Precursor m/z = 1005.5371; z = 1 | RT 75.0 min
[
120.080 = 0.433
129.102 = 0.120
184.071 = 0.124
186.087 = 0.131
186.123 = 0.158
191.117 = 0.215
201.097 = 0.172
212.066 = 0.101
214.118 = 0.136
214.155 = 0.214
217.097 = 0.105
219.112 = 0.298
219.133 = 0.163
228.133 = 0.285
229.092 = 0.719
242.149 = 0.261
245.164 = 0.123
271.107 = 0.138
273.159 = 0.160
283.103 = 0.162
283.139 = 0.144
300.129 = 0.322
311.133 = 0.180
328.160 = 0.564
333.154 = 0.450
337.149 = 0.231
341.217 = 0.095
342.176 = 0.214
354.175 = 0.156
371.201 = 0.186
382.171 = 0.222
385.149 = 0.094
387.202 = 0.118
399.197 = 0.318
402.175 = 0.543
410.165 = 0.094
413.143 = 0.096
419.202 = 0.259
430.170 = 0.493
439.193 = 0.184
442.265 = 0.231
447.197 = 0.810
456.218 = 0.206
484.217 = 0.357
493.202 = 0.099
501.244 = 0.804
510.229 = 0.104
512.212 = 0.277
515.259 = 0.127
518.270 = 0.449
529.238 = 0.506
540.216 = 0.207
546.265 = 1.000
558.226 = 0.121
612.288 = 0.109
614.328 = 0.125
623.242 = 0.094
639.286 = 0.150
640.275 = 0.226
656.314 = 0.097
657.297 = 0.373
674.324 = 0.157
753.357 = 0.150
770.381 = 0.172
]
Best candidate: FANNVQLSL
Assignment confidence: high
Mods: none
Elemental formula: C45H72N12O14
Calculated monoisotopic mass: 1004.5291 Da
Explained intensity: 49%
Source protein: Insulin-induced gene 1 protein (INSIG1, O15503)
Order taken from the database: F1-A2, S8-L9
Ion assignments: y2 at 219.133, b2 at 219.112, b3 at 333.154, b4 at 447.197, b5 at 546.265, b6 at 674.324, y4-H2O at 442.265, b4-NH3 at 430.170, b5-NH3 at 529.238, b6-H2O at 656.314, b6-NH3 at 657.297, b7-NH3 at 770.381, a2 at 191.117, a4 at 419.202, a5 at 518.270, internal ANN at 300.129, internal NNV at 328.160, internal VQL at 341.217, internal NVQ at 342.176, internal ANNV at 399.197, internal NNVQ at 456.218, F immonium at 120.080

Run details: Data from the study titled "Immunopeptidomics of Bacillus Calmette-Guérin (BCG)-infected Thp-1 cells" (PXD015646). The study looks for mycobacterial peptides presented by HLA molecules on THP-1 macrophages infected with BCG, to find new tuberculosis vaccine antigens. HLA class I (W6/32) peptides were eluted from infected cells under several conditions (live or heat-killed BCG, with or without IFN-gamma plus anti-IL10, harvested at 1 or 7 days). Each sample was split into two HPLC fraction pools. Sample conditions: organism: Homo sapiens infected with Mycobacterium bovis BCG; strain: THP-1; material: macrophage-like cells (PMA-differentiated); treatment: infection with BCG-GFP; extract: HLA class I-bound peptides (W6/32 immunoprecipitation); fraction: pooled even HPLC fractions. The spectra come from peptides that were not subjected to protease digestion. Instrument for these spectra: Orbitrap Fusion Lumos.